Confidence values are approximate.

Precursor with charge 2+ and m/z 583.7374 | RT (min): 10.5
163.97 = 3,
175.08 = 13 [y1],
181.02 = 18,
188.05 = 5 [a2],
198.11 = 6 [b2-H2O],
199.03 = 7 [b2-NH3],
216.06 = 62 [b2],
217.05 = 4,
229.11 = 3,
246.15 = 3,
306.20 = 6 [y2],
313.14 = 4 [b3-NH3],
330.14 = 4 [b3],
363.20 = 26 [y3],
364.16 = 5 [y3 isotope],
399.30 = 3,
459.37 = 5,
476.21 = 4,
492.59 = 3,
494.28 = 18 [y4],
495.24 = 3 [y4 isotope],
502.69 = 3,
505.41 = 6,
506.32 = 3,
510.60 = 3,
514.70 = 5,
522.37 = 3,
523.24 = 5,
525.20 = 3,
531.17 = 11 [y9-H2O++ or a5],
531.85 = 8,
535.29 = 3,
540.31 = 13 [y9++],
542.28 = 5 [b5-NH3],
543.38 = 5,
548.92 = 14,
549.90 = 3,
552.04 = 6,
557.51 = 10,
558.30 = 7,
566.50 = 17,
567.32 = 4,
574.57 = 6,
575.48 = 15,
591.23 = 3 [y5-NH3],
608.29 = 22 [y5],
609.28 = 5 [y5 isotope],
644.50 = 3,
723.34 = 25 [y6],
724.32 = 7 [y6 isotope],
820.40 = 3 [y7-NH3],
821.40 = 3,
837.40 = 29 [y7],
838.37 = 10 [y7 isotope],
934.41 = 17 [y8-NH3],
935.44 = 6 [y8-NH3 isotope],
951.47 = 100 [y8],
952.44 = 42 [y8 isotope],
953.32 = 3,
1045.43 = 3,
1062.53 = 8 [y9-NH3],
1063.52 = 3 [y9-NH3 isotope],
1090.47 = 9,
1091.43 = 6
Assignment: SQNNDNMGMR (confidence 99%)
Theoretical neutral mass: 1165.4604 Da
Precursor error: -0.2 ppm
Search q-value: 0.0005
Source protein: Peptidase C45 acyl-coenzyme A:6-aminopenicillanic acid acyl-transferase (Ccel_3232, B8I0W6)
Residues: 162-171

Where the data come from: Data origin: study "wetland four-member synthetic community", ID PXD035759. Recorded for this sample: organism: Ruminiclostridium cellulolyticum + Desulfovibrio vulgaris + Methanospirillum hungatei + Methanosaeta concilii; strain: H10 + Hildenborough + JF-1 + GP6; material: cells (quad-culture cell pellet); medium: modified VM medium with 10 g/L cellulose. Proteolytic enzyme: trypsin. The peptide ions were fragmented by HCD; the mass spectrometer was LTQ Orbitrap Elite. The fragment scans are low resolution (about ±0.5 m/z).